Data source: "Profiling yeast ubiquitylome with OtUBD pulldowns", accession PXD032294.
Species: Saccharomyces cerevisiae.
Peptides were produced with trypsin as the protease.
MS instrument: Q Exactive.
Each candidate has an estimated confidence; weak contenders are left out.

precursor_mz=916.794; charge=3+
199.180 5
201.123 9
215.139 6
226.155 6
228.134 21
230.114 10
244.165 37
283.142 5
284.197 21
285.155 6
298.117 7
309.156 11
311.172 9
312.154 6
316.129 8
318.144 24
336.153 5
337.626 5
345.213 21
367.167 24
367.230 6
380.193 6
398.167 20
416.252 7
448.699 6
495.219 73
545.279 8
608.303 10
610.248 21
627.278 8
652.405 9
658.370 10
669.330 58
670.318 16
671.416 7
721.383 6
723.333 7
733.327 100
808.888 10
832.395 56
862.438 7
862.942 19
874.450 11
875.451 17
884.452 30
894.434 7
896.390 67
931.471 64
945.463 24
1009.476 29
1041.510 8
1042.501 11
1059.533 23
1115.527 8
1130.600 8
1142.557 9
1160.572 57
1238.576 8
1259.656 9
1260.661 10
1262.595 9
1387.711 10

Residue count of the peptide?
26 amino acid residues.

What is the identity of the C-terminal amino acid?
Lysine (K)

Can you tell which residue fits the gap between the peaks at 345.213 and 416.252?
The gap comes to 71.039. The residue that fits is alanine (A), residue mass 71.037.

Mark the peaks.
226.16 is y2-H2O; 244.17 is y2; 285.16 is int. NLG; 318.14 is b3-H2O; 336.15 is b3; 345.21 is y3; 416.25 is y4; 627.28 is b6; 658.37 is y6; 874.45 is y8; 931.47 is y9; 1041.51 is y10-H2O; 1042.50 is y10-NH3; 1059.53 is y10; 1115.53 is b11; 1142.56 is y11-H2O; 1160.57 is y11; 1259.66 is y12; 1260.66 is y12 isotope; 1262.60 is b12; 1387.71 is y13

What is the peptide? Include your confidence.
TSFYGAGFNLGFVQVTQGTDIEATPK (0.90)